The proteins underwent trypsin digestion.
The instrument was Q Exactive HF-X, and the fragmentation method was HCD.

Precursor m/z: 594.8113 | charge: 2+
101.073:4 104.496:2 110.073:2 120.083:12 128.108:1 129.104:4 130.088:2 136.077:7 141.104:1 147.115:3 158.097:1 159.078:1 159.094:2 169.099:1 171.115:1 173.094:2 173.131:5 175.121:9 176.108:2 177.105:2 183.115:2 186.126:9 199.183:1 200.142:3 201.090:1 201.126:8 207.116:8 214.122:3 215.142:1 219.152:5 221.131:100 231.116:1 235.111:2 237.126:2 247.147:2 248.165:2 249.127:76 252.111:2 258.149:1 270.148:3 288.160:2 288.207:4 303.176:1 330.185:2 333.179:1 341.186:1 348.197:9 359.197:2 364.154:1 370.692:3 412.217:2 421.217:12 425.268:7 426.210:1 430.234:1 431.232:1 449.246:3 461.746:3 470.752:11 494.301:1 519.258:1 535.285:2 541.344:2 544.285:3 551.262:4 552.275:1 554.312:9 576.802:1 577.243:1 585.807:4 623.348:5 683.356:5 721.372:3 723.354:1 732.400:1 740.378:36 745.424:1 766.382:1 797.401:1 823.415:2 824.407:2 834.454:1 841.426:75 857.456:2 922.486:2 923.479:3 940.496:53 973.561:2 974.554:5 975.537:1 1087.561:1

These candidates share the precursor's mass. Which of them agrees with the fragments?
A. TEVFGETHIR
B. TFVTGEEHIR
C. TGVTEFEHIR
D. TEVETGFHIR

Answer: B
Tally of matched b and y ions: 5 for A, 16 for B, 9 for C and 5 for D.

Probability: 99%
Marked peaks: a2 at 221.131 | b2 at 249.127 | y7 at 841.426 | y8 at 940.496 | y6 at 740.378 | imm. F at 120.083 | y7^2 at 421.217 | y8^2 at 470.752 | b3 at 348.197 | y4 at 554.312 | y1 at 175.121 | internal-VT at 201.126 | y3 at 425.268 | y5 at 683.356 | internal-FV-CO at 219.152 | internal-VT-CO at 173.131 | prec-H2O^2 at 585.807 | y2 at 288.207 | y8-H2O^2 at 461.746 | y6^2 at 370.692 | y9^2 at 544.285 | b4 at 449.246 | y8-H2O at 922.486 | y7-NH3 at 824.407 | imm. H at 110.073 | y7-H2O at 823.415 | b3-H2O at 330.185 | y9-H2O^2 at 535.285 | internal-VT-H2O at 183.115 | internal-FV at 247.147 | internal-TG at 159.078 | internal-VTG at 258.149 | b2-H2O at 231.116 | b4-H2O at 431.232 | y9 at 1087.561 | y5-H2O^2 at 333.179 | y1-NH3 at 158.097 | y6-NH3 at 723.354